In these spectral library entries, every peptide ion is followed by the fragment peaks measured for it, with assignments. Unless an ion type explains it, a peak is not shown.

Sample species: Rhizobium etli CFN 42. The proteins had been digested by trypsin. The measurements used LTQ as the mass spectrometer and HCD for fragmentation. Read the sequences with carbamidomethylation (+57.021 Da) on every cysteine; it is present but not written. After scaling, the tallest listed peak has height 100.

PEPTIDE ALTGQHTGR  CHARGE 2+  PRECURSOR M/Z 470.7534
110.072 1 imm(H)
157.134 57 a2
159.077 2 internal TG
175.120 3 y1
185.129 24 b2
186.088 1 internal GQ
187.145 1 internal LT-CO
215.140 2 internal LT
232.142 7 y2
235.628 4 y4(2+)
268.167 1 b3-H2O
269.126 2 internal TGQ-H2O
286.178 5 b3
287.136 3 internal TGQ
290.653 3 y5-H2O(2+)
291.144 4 y5-NH3(2+)
299.658 2 y5(2+)
319.163 1 y6-H2O(2+)
319.655 1 y6-NH3(2+)
325.189 2 b4-H2O
328.169 15 y6(2+)
333.190 16 y3
369.688 18 y7-H2O(2+)
370.184 7 y7-NH3(2+)
378.693 58 y7(2+)
424.196 2 internal TGQH
426.230 6 y8-H2O(2+)
435.236 13 y8(2+)
452.238 2 y4-H2O
461.749 15 parent-H2O(2+)
581.281 3 y5-NH3
598.309 10 y5
608.318 2 b6
637.318 1 y6-H2O
638.303 3 y6-NH3
655.330 48 y6
738.368 5 y7-H2O
739.354 6 y7-NH3
756.378 100 y7
869.464 3 y8
Probability: 0.99

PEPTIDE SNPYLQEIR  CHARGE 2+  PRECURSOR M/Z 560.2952
174.088 5 a2
175.120 17 y1
185.057 9 b2-NH3
202.083 28 b2
233.130 31 internal PY-CO
261.125 19 internal PY
282.110 5 b3-NH3
288.205 14 y2
374.209 6 internal PYL
405.213 6 internal YLQ
417.248 8 y3
445.174 4 b4-NH3
459.758 84 y7(2+)
545.307 30 y4
551.783 3 parent-NH3(2+)
631.312 4 internal PYLQE
658.392 62 y5
744.393 37 internal PYLQEI
821.456 45 y6
918.509 100 y7
Probability: 0.99

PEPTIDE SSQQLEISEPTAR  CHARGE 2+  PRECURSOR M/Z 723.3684
175.072 4 b2
175.120 17 y1
243.135 6 internal LE
257.126 15 internal QQ
285.121 6 b3-H2O
303.131 5 b3
344.159 4 internal SQQ
353.183 7 internal QLE-H2O
371.195 4 internal QLE
413.180 4 b4-H2O
431.191 20 b4
444.258 39 y4
499.253 4 internal QQLE
527.249 5 b5-NH3
544.276 13 b5
563.300 4 y10-H2O(2+)
573.303 16 y5
627.331 9 y11-H2O(2+)
655.309 4 b6-H2O
660.334 68 y6
673.318 5 b6
773.419 55 y7
884.446 7 y8-H2O
902.461 100 y8
1015.540 55 y9
1126.576 9 y10-NH3
1143.604 29 y10
1254.638 4 y11-NH3
Probability: 0.99

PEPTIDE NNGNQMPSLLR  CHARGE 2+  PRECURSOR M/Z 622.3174
175.120 47 y1
212.068 11 b2-NH3
229.094 15 b2
269.089 8 b3-NH3
288.204 7 y2
400.159 6 b4
585.374 100 y5
716.416 39 y6
844.473 19 y7
958.518 20 y8
998.512 6 y9-NH3
1015.540 32 y9
Probability: 0.99

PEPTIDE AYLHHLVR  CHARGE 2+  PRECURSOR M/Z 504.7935
110.072 32 imm(H)
136.076 17 imm(Y)
175.120 53 y1
207.114 48 a2
223.156 6 internal LH-CO
235.109 35 b2
251.151 17 internal LH
262.670 8 y4(2+)
274.189 10 y2
275.126 4 internal HH
331.200 69 y5(2+)
387.273 22 y3
387.742 31 y6(2+)
457.258 11 a4
469.274 18 y7(2+)
485.253 10 b4
495.786 5 parent-H2O(2+)
524.333 100 y4
594.317 5 a5
622.312 5 b5
661.392 81 y5
774.477 41 y6
Probability: 0.99